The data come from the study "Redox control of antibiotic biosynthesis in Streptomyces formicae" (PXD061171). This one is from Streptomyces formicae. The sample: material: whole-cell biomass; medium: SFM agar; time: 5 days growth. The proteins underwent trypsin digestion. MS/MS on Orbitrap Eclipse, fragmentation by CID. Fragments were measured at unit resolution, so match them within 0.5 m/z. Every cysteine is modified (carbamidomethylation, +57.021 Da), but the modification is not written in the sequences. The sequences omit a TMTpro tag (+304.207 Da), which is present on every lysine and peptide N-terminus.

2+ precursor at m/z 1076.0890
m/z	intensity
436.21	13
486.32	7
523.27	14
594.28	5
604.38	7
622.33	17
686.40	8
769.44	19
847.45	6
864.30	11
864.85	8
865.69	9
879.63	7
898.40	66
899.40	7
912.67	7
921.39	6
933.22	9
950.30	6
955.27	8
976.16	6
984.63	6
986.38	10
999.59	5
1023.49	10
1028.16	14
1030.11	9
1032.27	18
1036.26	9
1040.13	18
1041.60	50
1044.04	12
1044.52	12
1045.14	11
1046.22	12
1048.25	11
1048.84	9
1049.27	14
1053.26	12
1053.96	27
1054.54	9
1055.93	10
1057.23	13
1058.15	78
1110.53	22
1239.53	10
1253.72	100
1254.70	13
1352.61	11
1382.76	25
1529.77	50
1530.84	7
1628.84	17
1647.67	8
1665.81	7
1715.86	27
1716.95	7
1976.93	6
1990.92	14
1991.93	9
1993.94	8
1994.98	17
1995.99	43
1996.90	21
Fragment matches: 486.32 = y4, 686.40 = y6 +TV, 912.67 = y8 +LI, 1041.60 = y9 +E, 1253.72 = y11 +PD, 1382.76 = y12 +E, 1529.77 = y13 +F, 1628.84 = y14 +V, 1715.86 = y15 +S, 436.21 = b1 +M, 523.27 = b2 +S, 622.33 = b3 +V, 769.44 = b4 +F, 898.40 = b5 +E, 1110.53 = b7 +PD, 1239.53 = b8 +E, 1352.61 = b9 +L, 1665.81 = b12 +ITV, 1976.93 = b15 +TPL, 604.38 = b3-H2O, 594.28 = a3, 899.40 = b5+i, 1254.70 = y11+i, 1530.84 = y13+i, 1716.95 = y15+i
Proposed sequence: MSVFEPDELITVTPLR
Confidence in the match: 99%
Monoisotopic mass: 2150.1618 Da; Error: +0.8 ppm; Matched intensity: 50%; Bond coverage: 11 of 15; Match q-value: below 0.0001; Source protein: Succinate dehydrogenase iron-sulfur protein (KY5_5205c, A0A291QFI7); Residues: 78-93; Taxon: Streptomyces formicae